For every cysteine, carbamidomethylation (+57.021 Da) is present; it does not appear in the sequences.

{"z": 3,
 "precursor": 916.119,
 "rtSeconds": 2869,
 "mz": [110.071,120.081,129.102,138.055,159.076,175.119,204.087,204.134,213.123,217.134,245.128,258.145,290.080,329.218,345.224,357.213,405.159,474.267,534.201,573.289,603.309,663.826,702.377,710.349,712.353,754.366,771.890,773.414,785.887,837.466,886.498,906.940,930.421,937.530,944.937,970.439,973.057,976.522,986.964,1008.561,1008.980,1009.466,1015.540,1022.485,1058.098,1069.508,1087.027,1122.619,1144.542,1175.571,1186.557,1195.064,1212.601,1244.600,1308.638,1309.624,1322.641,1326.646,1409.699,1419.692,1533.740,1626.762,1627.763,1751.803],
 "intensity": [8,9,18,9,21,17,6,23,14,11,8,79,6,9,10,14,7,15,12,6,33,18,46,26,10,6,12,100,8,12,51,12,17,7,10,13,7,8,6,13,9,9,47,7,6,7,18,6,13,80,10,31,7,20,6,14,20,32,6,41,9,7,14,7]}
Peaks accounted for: y1 175.119 | y3 345.224 | y4 474.267 | y5 603.309 | y6 702.377 | y7 773.414 | y8 886.498 | y9 1015.540 | y10 1175.571 | y11 1322.641 | y12 1419.692 | y12++ 710.349 | y13 1533.740 | y15 1751.803 | y16++ 944.937 | y17++ 1008.980 | y19++ 1087.027 | y20++ 1144.542 | y21++ 1195.064 | y22++ 1244.600 | b2 159.076 | b3 258.145 | b4 357.213 | b6 573.289 | b12 1212.601 | b13 1326.646 | b13++ 663.826 | b14++ 712.353 | b15++ 785.887 | b17++ 930.421 | b18++ 986.964 | b19++ 1022.485 | y21-NH3++ 1186.557 | b10-H2O 976.522 | b13-H2O 1308.638 | b13-NH3 1309.624 | a4 329.218 | internal PF-CO 217.134 | internal PF 245.128 | internal CE 290.080 | internal PFC 405.159 | internal PFCE 534.201 | imm(H) 110.071 | imm(F) 120.081
Candidates, best first:
* TGVVTDGVKHSMNPFCEIAVEEAVR picked at isotope +1 | almost certain, 99%
Modifications: only the fixed ones | Monoisotopic mass: 2744.3262 Da | Matched intensity: 82% | From protein: Electron transfer flavoprotein subunit beta (ETFB, P38117) | Residues: 27-51 | Measured neutral mass: 2745.335 Da (M+1 peak) | Order taken from the database: T1-G2, G7-V8, S11-M12, A23-V24

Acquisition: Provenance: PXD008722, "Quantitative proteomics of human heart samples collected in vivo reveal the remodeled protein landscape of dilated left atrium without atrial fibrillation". The sample derives from Homo sapiens. Recorded for this sample: material: right atrium biopsy; clinical group: mitral valve regurgitation; fraction: 5. The protease used was trypsin. Run on Q Exactive, fragmented with HCD.